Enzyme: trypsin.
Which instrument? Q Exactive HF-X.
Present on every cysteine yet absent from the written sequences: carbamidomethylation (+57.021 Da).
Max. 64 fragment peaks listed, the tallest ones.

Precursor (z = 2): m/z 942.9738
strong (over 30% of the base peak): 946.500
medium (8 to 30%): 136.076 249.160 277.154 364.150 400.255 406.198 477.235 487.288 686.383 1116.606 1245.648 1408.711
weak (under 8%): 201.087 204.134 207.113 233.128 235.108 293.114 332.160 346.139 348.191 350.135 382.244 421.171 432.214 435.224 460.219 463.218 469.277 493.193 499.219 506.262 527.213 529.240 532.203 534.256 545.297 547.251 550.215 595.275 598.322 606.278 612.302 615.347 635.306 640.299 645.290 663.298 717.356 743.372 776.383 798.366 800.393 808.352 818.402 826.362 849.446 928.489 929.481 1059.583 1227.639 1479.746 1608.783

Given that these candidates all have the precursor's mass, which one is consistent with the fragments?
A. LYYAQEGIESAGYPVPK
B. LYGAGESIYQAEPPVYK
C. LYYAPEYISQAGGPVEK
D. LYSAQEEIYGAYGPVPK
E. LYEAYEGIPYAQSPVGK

E, peptide LYEAYEGIPYAQSPVGK. Per candidate, the matched b and y ions number 2 for A, 3 for B, 2 for C, 3 for D and 18 for E.

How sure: confident, 99%
Peak labels: 136.076 imm(Y), 201.087 internal-EA, 204.134 y2, 207.113 internal-AY-CO, 235.108 internal-AY, 249.160 a2, 277.154 b2, 293.114 internal-YE, 332.160 internal-PYA, 346.139 internal-YEA-H2O, 350.135 internal-YEG, 364.150 internal-YEA, 382.244 y4-H2O, 400.255 y4, 406.198 b3, 421.171 internal-AYEG, 460.219 internal-PYAQ, 463.218 internal-YEGI, 469.277 y5-H2O, 477.235 b4, 487.288 y5, 493.193 internal-EAYE, 527.213 internal-YEAY, 547.251 internal-PYAQS, 598.322 y6-NH3, 612.302 a5, 615.347 y6, 640.299 b5, 686.383 y7, 798.366 a7, 808.352 b7-H2O, 826.362 b7, 849.446 y8, 928.489 y9-H2O, 929.481 y9-NH3, 946.500 y9, 1059.583 y10, 1116.606 y11, 1227.639 y12-H2O, 1245.648 y12, 1408.711 y13, 1479.746 y14, 1608.783 y15